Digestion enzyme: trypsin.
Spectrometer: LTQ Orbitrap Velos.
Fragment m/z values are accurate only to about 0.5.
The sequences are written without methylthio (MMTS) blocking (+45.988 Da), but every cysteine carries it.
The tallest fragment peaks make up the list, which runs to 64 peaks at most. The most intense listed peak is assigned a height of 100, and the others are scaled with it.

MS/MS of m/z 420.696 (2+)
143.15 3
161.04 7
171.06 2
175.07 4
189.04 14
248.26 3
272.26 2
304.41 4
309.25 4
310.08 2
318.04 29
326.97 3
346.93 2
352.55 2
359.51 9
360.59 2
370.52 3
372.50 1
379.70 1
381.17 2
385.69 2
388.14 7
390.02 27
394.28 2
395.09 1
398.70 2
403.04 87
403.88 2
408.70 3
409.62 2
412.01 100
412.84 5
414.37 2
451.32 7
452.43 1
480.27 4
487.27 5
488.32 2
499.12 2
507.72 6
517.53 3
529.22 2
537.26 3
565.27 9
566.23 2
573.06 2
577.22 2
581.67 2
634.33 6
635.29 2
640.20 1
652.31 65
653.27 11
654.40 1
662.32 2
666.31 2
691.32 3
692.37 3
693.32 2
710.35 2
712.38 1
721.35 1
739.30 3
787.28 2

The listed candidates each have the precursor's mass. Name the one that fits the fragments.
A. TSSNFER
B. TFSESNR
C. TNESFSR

The answer is A.

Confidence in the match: 0.99
Assignments: y1+ +R = 175.07, y3+ +FE = 451.32, y4+ +N = 565.27, y5+ +S = 652.31, y6+ +S = 739.30, b2+ +TS = 189.04, b4+ +SN = 390.02, b5+ +F = 537.26, y5-H2O+ = 634.33, b2-H2O+ = 171.06, a2+ = 161.04, a3+ = 248.26, prec-H2O++ = 412.01, y3+ isotope = 452.43, y4+ isotope = 566.23, y5+ isotope = 653.27